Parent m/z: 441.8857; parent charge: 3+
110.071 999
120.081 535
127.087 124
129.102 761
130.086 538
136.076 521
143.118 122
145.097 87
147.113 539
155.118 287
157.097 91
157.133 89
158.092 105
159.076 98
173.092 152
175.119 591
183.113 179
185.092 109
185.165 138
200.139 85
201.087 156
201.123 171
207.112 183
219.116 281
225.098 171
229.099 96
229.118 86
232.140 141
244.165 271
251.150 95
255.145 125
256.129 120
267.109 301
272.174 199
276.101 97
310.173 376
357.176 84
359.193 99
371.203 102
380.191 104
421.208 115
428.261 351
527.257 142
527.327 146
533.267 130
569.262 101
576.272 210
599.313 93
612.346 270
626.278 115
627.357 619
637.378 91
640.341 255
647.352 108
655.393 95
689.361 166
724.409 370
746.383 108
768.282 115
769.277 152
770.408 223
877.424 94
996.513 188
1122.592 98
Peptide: M(ox)VQM(ox)ILHEYK
Estimated confidence: probable, 90%
Mods: oxidation on M1 and oxidation on M4 | Molecular formula: C58H94N14O17S2 | Calculated mass: 1322.6363 Da | Cleavages seen: 4 of 9 | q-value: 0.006 | From protein: Developmentally-regulated GTP-binding protein 2 (LOC118264348, A0A2H1VPR7) | Residues: 202-211 | Species: Spodoptera frugiperda | Precursor neutral mass: 1322.635 Da | Order taken from the database: M1-I5, H7-E8
Assigned peaks: 110.071 Imm-H; 129.102 y1-H2O; 130.086 y1-NH3; 136.076 Imm-Y; 147.113 y1; 183.113 b2-CH4SO; 219.116 a2; 229.099 b2-H2O; 310.173 y2; 380.191 internal LHE; 421.208 y3-H2O; 576.272 y4; 689.361 y5

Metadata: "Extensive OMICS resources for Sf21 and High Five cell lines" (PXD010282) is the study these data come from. Species in the dataset: Spodoptera frugiperda and Trichoplusia ni. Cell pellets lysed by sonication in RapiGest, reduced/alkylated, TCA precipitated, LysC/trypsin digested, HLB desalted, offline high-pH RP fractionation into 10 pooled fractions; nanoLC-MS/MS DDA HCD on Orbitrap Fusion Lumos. Sample conditions: strain: Sf21; material: cells; extract: tryptic peptides, high pH reversed-phase prefractionated; method: MaxQuant Andromeda peak list, HCD FTMS. Digestion protease: trypsin. Multiply charged fragments may be listed at their singly charged m/z, since the data were charge-deconvoluted.